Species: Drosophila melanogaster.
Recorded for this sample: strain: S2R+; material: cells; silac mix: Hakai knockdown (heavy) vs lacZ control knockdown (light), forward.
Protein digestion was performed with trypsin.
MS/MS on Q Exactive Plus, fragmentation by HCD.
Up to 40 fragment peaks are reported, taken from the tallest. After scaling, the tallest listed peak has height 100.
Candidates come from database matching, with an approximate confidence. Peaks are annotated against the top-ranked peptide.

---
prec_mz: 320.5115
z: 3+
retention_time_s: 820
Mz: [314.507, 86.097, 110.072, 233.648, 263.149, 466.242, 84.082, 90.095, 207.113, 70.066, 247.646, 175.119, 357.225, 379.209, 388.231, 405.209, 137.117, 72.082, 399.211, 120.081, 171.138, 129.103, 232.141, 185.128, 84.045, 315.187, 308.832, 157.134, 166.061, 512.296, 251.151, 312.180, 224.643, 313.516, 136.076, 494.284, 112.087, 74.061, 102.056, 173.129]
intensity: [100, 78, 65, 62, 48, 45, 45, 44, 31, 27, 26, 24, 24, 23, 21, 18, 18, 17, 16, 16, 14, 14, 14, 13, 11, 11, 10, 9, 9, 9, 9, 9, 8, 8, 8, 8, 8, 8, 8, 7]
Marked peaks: 86.097 imm L/I; 110.072 imm H; 112.087 imm R-NH3; 120.081 imm F; 175.119 y1; 232.141 y2; 247.646 b4++; 314.507 parent-H2O+++; 357.225 b3; 379.209 y3; 466.242 y4; 494.284 b4
Matches:
1. RLSHSFGR	99%
Mods: none | Theoretical neutral mass: 958.5097 Da | Mass error: +3.1 ppm | Bond coverage: 5 of 7 | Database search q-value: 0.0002 | Residues whose order the peaks leave open: R1-S3